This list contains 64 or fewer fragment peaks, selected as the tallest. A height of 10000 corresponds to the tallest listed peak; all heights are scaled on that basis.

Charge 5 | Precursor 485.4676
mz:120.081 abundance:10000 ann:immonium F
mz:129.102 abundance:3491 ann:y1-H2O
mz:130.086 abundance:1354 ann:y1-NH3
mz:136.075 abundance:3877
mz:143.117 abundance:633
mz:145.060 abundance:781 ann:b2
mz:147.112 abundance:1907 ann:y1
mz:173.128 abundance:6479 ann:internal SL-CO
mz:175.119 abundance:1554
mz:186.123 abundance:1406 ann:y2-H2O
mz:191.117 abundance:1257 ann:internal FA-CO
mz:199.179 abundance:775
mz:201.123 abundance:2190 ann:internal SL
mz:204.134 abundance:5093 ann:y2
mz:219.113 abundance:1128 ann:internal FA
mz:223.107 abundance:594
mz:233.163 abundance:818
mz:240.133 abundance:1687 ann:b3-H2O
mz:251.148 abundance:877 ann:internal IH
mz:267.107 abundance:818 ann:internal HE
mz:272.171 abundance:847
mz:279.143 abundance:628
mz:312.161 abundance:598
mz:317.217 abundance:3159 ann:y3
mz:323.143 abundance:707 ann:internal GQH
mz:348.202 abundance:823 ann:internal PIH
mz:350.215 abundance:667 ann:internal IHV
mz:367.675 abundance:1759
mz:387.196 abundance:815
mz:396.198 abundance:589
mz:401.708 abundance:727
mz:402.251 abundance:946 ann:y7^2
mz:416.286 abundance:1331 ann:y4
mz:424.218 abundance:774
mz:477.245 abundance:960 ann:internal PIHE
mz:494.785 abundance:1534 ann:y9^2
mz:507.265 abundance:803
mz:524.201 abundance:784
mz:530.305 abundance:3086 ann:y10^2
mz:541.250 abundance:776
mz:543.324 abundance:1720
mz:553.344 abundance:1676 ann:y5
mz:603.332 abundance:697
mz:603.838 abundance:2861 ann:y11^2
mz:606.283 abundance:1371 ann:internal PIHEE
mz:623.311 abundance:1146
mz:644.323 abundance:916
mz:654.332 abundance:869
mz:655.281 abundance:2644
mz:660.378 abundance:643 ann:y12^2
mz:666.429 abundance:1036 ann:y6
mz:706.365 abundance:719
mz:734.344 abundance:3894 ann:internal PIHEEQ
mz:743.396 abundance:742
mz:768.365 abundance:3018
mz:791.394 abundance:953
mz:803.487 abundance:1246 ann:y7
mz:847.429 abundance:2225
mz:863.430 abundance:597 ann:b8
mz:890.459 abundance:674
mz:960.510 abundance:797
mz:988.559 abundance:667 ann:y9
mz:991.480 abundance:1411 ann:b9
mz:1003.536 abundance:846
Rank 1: GSLPIHEEQLLFAGQHIHVLGK (very high)
Molecular formula: C111H175N31O30; Calculated mass: 2422.3121 Da; Precursor error: -4.3 ppm; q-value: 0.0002; Order taken from the database: G1-S2, L3-E8, G14-Q15

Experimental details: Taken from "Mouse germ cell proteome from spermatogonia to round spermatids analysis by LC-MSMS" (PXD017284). Origin (species): Mus musculus. Recorded for this sample: material: male germ cells; fraction: fraction 4. Proteolysis was carried out with trypsin. Instrument and fragmentation method: Q Exactive HF, HCD.